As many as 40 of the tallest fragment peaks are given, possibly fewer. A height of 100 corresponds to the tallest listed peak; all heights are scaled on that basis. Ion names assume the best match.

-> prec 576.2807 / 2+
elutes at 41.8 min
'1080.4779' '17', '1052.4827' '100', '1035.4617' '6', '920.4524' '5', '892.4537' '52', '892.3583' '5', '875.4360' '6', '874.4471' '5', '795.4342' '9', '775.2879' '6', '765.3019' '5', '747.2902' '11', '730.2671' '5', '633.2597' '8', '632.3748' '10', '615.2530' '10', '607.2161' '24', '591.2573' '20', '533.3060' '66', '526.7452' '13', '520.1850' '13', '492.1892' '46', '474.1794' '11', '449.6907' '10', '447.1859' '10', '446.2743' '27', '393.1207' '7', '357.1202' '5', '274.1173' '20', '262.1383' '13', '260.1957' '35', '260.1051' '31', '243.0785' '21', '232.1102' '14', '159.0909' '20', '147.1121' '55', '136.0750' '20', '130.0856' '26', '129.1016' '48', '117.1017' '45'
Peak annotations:
* 129.1016 = y1-H2O
* 130.0856 = y1-NH3
* 136.0750 = immonium Y
* 147.1121 = y1
* 159.0909 = immonium W
* 232.1102 = a2
* 260.1051 = b2
* 260.1957 = y2
* 274.1173 = internal SW
* 357.1202 = b3
* 446.2743 = y3
* 447.1859 = internal N(-17.03)YVS
* 492.1892 = a4
* 520.1850 = b4
* 526.7452 = y8^2
* 533.3060 = y4
* 632.3748 = y5
* 795.4342 = y6
* 874.4471 = y7-H2O
* 892.3583 = b7
* 892.4537 = y7
* 1035.4617 = y8-NH3
* 1052.4827 = y8
Sequences that fit:
#1 VC(+57.02)N(-17.03)YVSWIK (confidence 75%)
#2 another sequence or form (confidence 25%)
Observed mass: 1150.547 Da

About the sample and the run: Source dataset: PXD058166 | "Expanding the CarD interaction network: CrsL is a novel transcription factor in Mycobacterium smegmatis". The sample originates from Mycolicibacterium smegmatis. Sample conditions: material: cells; genotype: wild type (untagged); time: stationary phase (24 h); medium: Middlebrook 7H9 with 0.2% glycerol and 0.05% Tween 80; extract: anti-FLAG immunoprecipitation eluate. The peptides come from proteins digested with trypsin. Acquisition: HCD on Orbitrap Fusion Lumos.